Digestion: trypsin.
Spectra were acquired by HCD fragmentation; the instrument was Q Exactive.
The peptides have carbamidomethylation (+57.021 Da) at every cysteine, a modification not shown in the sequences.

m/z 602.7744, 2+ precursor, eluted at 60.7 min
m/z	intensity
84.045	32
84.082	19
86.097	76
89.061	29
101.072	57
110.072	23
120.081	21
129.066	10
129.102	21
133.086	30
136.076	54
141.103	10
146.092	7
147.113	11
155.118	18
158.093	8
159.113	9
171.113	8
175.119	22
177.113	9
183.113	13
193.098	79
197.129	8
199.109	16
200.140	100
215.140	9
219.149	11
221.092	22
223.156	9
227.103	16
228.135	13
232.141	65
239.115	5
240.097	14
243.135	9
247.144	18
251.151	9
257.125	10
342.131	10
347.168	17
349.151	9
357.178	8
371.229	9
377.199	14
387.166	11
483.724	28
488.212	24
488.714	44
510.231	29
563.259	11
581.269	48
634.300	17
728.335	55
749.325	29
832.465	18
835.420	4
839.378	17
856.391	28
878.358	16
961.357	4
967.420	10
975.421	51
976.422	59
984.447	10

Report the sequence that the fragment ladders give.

Precursor m/z = 602.7744, charge = 2+, neutral mass = 1203.534 Da.

y series, read from the C-terminus, starting from water plus a proton (19.018):
y1 175.119: +156.101 = R
y2 232.141: +57.022 = G
y3 347.168: +115.027 = D
y4 510.231: +163.063 = Y
y5 581.269: +71.038 = A
y6 728.335: +147.066 = F
y7 856.391: +128.056 = Q
y8 984.447: +128.056 = Q
From: last y ion; to: whole peptide (MH+); difference: 220.09 = a gap that could be G + Y

With a proton (1.007) as the starting point, the b ladder from the N-terminus reads:
b2 221.092: +220.085 = a gap that could be G + Y
b3 349.151: +128.059 = Q

So far the sequence reads {220.085}QQFAYDGR, with masses in place of the unread parts.

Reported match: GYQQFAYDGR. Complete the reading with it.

- GY: calculated 220.085, observed 220.085
The peptide's calculated mass is 1203.531 Da.

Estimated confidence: 0.99
Peak labels:
y1: 175.119
y2: 232.141
y3: 347.168
y4: 510.231
y5: 581.269
y6: 728.335
y7: 856.391
y8: 984.447
b2: 221.092
b3: 349.151
y1-NH3: 158.093
y5-H2O: 563.259
y8-NH3: 967.420
y8-H2O^2+: 483.724
a2: 193.098
imm(Q-NH3): 84.045
imm(Q): 101.072
imm(F): 120.081
imm(Y): 136.076